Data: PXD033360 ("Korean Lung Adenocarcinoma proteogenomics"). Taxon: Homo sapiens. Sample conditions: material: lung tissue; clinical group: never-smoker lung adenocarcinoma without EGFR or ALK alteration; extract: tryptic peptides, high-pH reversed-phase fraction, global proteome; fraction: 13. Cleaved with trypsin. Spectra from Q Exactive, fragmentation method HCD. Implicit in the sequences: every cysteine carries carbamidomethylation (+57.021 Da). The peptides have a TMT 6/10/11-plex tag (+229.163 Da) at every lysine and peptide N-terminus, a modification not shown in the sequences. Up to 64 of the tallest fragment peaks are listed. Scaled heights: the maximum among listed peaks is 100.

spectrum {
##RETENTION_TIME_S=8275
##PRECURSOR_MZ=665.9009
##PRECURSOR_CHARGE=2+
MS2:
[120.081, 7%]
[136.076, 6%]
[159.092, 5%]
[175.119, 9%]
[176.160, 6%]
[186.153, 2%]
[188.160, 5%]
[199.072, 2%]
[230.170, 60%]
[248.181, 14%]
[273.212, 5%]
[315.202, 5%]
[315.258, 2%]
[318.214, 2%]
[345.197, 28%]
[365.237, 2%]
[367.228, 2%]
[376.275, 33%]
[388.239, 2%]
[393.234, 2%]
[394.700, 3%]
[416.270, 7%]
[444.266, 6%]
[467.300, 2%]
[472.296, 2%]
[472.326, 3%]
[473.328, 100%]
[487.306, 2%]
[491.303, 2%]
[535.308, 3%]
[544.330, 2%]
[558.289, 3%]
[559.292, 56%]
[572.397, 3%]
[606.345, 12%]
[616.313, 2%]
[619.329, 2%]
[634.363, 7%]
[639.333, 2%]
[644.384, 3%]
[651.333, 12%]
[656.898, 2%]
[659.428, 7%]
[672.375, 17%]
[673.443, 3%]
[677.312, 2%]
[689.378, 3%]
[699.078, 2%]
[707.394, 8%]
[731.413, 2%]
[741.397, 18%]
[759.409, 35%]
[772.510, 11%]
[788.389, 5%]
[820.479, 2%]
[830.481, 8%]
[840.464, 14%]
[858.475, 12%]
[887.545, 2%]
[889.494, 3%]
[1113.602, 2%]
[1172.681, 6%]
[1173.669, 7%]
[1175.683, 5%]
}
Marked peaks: 376.275 y1 +K | 473.328 y2 +P | 572.397 y3 +V | 659.428 y4 +S | 772.510 y5 +I | 887.545 y6 +D | 345.197 b1 +D | 444.266 b2 +V | 559.292 b3 +D | 672.375 b4 +I | 759.409 b5 +S | 858.475 b6 +V | 741.397 b5-H2O | 840.464 b6-H2O | 416.270 a2 | 644.384 a4 | 731.413 a5 | 830.481 a6 | 656.898 precursor-H2O^2 | 230.170 cleaved tag
Proposed peptide: DVDISVPK, probability 99%
Modified residues: only the fixed ones | Elemental formula: C54[13C]8H105N11[15N]2O18 | Calculated monoisotopic mass: 1329.7910 Da | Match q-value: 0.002 | Protein match: Neuroblast differentiation-associated protein AHNAK (AHNAK, Q09666) | Protein positions: 5147-5154 | Protein's organism: Homo sapiens | Measured neutral mass: 1329.787 Da | Specificity: one end was not made by the enzyme